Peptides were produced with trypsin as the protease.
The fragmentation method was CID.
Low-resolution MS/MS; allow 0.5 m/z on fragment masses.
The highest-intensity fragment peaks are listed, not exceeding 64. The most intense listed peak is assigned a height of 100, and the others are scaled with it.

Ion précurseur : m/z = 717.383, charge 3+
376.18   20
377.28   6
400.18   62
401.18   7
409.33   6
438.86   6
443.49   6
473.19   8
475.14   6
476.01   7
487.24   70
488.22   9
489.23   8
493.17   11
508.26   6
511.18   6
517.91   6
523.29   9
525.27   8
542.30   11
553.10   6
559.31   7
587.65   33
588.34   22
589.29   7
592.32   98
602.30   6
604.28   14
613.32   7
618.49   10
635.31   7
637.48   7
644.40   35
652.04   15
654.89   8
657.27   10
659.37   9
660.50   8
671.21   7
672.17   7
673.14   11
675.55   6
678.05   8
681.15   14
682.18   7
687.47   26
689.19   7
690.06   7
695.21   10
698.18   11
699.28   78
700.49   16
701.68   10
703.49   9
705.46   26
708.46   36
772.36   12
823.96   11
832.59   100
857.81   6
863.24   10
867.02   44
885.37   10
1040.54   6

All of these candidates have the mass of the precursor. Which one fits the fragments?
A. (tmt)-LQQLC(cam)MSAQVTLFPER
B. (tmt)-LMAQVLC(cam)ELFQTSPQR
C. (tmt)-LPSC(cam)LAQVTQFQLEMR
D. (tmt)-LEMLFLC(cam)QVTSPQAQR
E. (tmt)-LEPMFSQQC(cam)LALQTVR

Answer: B ((tmt)-LMAQVLC(cam)ELFQTSPQR). Series b and y, matched ions: 1 for A, 10 for B, 3 for C, 5 for D and 4 for E.

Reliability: high, 99%
Fragment annotation: 400.18 = y3 | 401.18 = y3 isotope | 487.24 = y4 | 488.22 = y4 isotope | 587.65 = b8++ | 588.34 = y5 | 589.29 = y5 isotope | 644.40 = b9++ | 673.14 = b4 | 699.28 = y6-NH3 | 772.36 = b5 | 832.59 = b12++ | 863.24 = y7 | 867.02 = b13-H2O++ | 885.37 = b6